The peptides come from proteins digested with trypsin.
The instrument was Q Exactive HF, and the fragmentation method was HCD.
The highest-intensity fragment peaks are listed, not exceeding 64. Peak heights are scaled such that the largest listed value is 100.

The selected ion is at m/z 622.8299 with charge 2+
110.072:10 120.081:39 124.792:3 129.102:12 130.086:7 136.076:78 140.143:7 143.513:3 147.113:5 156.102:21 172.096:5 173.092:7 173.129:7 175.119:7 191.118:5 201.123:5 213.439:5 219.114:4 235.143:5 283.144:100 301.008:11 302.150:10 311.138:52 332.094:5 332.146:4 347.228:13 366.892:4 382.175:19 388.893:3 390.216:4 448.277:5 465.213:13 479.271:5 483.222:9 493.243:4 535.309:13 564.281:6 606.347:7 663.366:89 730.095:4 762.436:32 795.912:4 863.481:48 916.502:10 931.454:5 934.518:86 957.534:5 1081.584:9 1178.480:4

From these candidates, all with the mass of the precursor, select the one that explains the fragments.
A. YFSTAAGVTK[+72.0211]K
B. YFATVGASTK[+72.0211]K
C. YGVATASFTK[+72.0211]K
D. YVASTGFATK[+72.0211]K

It's B: YFATVGASTK[+72.0211]K. Tally of matched b and y ions: 6 for A, 13 for B, 4 for C and 4 for D.

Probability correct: 0.90
Fragment ions: 283.144: a2; 663.366: y6; 934.518: y9; 136.076: Imm-Y; 311.138: b2; 863.481: y8; 120.081: Imm-F; 762.436: y7; 382.175: b3; 347.228: y2; 535.309: y4; 465.213: b4-H2O; 129.102: y1-H2O; 916.502: y9-H2O; 1081.584: y10; 483.222: b4; 173.129: int TV-CO; 173.092: int AT; 606.347: y5; 130.086: y1-NH3; 564.281: b5-H2O; 448.277: y3; 147.113: y1; 191.118: int FA-CO; 201.123: int TV; 219.114: int FA